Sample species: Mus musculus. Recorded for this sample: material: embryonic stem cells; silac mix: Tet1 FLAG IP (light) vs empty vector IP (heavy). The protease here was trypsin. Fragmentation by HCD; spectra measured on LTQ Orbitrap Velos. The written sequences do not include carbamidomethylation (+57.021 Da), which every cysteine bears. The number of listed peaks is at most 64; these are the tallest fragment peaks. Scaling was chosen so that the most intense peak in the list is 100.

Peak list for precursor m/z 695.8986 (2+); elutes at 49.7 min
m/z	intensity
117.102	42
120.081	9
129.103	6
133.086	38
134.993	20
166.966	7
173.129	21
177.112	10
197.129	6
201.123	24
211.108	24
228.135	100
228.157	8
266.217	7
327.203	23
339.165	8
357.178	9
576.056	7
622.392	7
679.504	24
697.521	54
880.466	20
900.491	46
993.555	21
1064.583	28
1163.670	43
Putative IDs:
1. VQVALEELQDLK[Label:13C(6)] [99%]
Modified residues: a heavy SILAC label on K12
Formula: C55[13C]6H105N15O21
Monoisotopic mass: 1389.7811 Da
Precursor mass error: +1.1 ppm
Matched intensity: 46%
Protein's organism: Mus musculus
Precursor neutral mass: 1389.783 Da
Annotated peaks: b2-NH3 = 211.108; b2 = 228.135; y2 = 266.217; b3 = 327.203; int. LQD = 357.178; y5 = 622.392; y7 = 880.466; y8 = 993.555; y9 = 1064.583; y10 = 1163.670